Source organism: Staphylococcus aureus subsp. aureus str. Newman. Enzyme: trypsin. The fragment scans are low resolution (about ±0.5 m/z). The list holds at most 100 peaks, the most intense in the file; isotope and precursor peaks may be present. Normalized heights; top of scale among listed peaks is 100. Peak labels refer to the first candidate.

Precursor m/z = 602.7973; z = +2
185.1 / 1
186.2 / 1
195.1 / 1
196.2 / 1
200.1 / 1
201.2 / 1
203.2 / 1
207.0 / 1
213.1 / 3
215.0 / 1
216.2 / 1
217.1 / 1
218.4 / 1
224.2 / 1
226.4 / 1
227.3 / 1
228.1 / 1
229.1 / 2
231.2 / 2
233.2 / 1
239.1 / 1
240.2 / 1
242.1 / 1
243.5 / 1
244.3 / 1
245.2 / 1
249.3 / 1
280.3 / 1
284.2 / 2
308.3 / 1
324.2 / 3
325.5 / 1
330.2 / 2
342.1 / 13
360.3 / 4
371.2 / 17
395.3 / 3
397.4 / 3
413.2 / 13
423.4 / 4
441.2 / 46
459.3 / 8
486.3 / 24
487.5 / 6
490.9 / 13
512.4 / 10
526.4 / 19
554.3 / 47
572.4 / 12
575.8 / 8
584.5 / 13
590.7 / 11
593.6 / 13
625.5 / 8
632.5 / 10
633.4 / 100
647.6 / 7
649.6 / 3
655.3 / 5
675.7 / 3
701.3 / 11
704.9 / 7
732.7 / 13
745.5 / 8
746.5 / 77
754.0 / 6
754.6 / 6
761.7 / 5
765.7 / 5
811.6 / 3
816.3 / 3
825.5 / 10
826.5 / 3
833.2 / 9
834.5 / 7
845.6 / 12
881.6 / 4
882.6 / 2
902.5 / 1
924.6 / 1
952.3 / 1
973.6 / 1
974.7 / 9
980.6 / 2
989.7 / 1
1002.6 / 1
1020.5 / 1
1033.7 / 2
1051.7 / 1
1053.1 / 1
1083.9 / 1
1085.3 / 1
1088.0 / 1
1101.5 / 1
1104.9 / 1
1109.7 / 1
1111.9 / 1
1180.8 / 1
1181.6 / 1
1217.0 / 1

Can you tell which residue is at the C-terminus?
Arginine (R).

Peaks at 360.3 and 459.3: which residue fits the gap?
Gap 99.0: valine (V), residue mass 99.1.

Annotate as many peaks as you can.
| m/z | ion |
|---|---|
| 371.2 | y2 +WR[Label:13C(6)15N(4)] |
| 486.3 | y3 +D |
| 633.4 | y4 +F |
| 746.5 | y5 +I |
| 845.6 | y6 +V |
| 423.4 | y6^2 |
| 974.7 | y7 +E |
| 360.3 | b3 +ETE |
| 459.3 | b4 +V |
| 572.4 | b5 +I |
| 834.5 | b7 +FD |
| 213.1 | b2-H2O |
| 342.1 | b3-H2O |
| 441.2 | b4-H2O |
| 554.3 | b5-H2O |
| 816.3 | b7-H2O |
| 487.5 | y3 13C |

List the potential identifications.
ETEVIFDWR[Label:13C(6)15N(4)]
How sure: near certain
Other contenders: none found

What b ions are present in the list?
b3, b4, b5 and b7.

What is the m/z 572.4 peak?
You are looking at b5 at m/z 572.4, which corresponds to the first 5 residues (ETEVI), charge 1+.

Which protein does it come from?
cysteine-S-conjugate beta-lyase (NWMN_0350, A0A0H3K6W7), residues 6 to 14.

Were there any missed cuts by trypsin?
Zero.